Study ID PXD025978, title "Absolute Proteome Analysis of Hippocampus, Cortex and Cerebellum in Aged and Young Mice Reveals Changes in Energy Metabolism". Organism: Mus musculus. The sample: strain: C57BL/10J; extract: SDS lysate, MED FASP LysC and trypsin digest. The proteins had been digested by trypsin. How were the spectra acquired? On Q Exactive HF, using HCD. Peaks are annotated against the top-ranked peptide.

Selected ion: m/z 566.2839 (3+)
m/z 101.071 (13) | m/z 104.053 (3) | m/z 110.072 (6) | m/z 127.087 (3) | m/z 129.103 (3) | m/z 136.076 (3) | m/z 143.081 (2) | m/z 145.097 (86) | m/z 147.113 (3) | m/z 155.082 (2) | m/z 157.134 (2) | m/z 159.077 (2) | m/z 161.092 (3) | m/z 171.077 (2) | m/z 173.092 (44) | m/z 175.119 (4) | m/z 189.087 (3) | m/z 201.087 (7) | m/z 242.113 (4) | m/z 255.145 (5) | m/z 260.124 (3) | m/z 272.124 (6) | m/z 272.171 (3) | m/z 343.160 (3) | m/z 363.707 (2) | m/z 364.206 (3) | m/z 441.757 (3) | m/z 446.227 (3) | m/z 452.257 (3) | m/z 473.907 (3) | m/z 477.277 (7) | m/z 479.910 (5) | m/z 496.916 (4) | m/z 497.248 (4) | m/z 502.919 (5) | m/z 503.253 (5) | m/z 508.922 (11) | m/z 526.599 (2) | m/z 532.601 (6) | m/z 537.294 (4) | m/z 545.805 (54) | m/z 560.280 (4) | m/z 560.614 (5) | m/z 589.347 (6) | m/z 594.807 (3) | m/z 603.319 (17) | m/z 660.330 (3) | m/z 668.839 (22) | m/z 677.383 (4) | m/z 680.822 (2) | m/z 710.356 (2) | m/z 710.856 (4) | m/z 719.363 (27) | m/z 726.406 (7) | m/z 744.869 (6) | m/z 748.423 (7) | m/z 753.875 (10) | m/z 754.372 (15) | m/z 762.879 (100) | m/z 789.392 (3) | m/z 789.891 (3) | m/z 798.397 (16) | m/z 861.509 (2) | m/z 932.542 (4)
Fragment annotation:
mz,ion
175.119,y1
272.171,y2
589.347,y5
726.406,y6
363.707,y6^2
441.757,y7^2
477.277,y8^2
545.805,y9^2
603.319,y10^2
668.839,y11^2
719.363,y12^2
479.910,y12^3
762.879,y13^2
508.922,y13^3
798.397,y14^2
532.601,y14^3
173.092,b2
260.124,b3
255.145,y2-NH3
537.294,y9-NH3^2
594.807,y10-NH3^2
660.330,y11-NH3^2
710.356,y12-H2O^2
710.856,y12-NH3^2
753.875,y13-H2O^2
754.372,y13-NH3^2
789.392,y14-H2O^2
789.891,y14-NH3^2
155.082,b2-H2O
242.113,b3-H2O
343.160,b4-H2O
145.097,a2
560.280,parent-H2O^3
560.614,parent-NH3^3
159.077,internal AS
161.092,internal ST-CO
171.077,internal ST-H2O
189.087,internal ST
104.053,Imm-M
110.072,Imm-H
Peptide call: TASTMDHARHGFLPR, 99%
Modifications: none | Elemental formula: C72H113N25O21S | Calculated mass: 1695.8264 Da | Precursor error: +2.1 ppm | Matched intensity: 84% | Bond coverage: 12 of 14 | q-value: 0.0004 | From protein: Myelin basic protein (Mbp, P04370) | Position in protein: 149-163 | Species: Mus musculus | Neutral mass: 1695.830 Da | Termini: one end was not made by the enzyme | Residues the ladder does not order: G11-L13